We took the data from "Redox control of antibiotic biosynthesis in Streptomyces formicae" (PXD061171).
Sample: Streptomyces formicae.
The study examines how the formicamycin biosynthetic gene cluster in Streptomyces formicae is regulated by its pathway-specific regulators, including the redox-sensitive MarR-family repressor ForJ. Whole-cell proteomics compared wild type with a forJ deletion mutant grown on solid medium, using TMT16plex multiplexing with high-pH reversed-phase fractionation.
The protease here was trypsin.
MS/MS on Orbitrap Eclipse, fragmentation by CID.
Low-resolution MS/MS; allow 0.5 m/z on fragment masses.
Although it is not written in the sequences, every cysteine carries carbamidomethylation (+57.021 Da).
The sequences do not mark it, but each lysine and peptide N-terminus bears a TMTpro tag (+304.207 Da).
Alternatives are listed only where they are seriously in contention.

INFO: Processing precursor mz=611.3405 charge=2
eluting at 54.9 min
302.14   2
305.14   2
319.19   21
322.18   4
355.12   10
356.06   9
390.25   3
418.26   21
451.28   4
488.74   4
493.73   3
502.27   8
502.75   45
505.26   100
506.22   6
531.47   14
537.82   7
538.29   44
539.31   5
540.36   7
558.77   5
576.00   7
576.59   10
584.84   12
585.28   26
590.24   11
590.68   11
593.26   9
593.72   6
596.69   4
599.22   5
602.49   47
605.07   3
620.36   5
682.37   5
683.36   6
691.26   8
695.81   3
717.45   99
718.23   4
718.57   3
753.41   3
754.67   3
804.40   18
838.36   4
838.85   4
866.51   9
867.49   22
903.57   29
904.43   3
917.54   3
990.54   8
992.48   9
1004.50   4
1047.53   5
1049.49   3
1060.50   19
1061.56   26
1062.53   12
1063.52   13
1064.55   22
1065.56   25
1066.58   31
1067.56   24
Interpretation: LLADGESGR
Certainty: 0.99
Molecular formula: C45[13C]7H89N13[15N]2O18; Bond coverage: 7 of 8; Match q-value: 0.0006; Taxon: Streptomyces formicae; Observed mass: 1220.666 Da
Explained peaks:
302.14   2 "n/a"
305.14   2 "n/a"
319.19   21 "y3+"
322.18   4 "n/a"
355.12   10 "n/a"
356.06   9 "n/a"
390.25   3 "a1+"
418.26   21 "b1+"
451.28   4 "n/a"
488.74   4 "n/a"
493.73   3 "n/a"
502.27   8 "n/a"
502.75   45 "n/a"
505.26   100 "y5+"
506.22   6 "y5+ M+1"
531.47   14 "b2+"
537.82   7 "n/a"
538.29   44 "n/a"
539.31   5 "n/a"
540.36   7 "n/a"
558.77   5 "n/a"
576.00   7 "n/a"
576.59   10 "n/a"
584.84   12 "n/a"
585.28   26 "n/a"
590.24   11 "n/a"
590.68   11 "n/a"
593.26   9 "n/a"
593.72   6 "n/a"
596.69   4 "n/a"
599.22   5 "n/a"
602.49   47 "n/a"
605.07   3 "n/a"
620.36   5 "y6+"
682.37   5 "n/a"
683.36   6 "n/a"
691.26   8 "y7+"
695.81   3 "n/a"
717.45   99 "b4+"
718.23   4 "n/a"
718.57   3 "n/a"
753.41   3 "n/a"
754.67   3 "n/a"
804.40   18 "y8+"
838.36   4 "n/a"
838.85   4 "n/a"
866.51   9 "n/a"
867.49   22 "n/a"
903.57   29 "b6+"
904.43   3 "b6+ M+1"
917.54   3 "n/a"
990.54   8 "b7+"
992.48   9 "n/a"
1004.50   4 "n/a"
1047.53   5 "b8+"
1049.49   3 "n/a"
1060.50   19 "n/a"
1061.56   26 "n/a"
1062.53   12 "n/a"
1063.52   13 "n/a"
1064.55   22 "n/a"
1065.56   25 "n/a"
1066.58   31 "n/a"
1067.56   24 "n/a"